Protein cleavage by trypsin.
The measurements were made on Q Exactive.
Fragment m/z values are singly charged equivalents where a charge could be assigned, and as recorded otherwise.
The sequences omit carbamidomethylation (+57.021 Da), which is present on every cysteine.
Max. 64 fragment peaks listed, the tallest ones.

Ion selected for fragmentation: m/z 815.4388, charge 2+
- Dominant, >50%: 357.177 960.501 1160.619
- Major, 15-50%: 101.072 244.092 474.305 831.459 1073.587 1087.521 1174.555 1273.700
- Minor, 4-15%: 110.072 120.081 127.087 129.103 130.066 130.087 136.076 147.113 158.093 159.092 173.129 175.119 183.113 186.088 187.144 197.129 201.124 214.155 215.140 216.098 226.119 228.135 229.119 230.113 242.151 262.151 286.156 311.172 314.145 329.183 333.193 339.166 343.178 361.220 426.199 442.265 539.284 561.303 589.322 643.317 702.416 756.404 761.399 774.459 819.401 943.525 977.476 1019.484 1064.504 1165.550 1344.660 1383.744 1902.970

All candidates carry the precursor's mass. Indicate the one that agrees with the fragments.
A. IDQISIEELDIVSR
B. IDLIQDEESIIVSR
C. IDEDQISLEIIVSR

A
The number of matched b and y ions is 12 for A, 5 for B and 5 for C.

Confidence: 0.99
Fragment assignments: y1 = 175.119; y2 = 262.151; y3 = 361.220; y4 = 474.305; y6 = 702.416; y7 = 831.459; y8 = 960.501; y9 = 1073.587; y10 = 1160.619; y11 = 1273.700; b2 = 229.119; b3 = 357.177; y1-NH3 = 158.093; y12-H2O = 1383.744; b3-H2O = 339.166; b5-H2O = 539.284; a2 = 201.124; a3 = 329.183; internal-QI-CO = 214.155; internal-DQ-CO = 216.098; internal-QI = 242.151; internal-DQ = 244.092; internal-QISI = 442.265; immonium Q = 101.072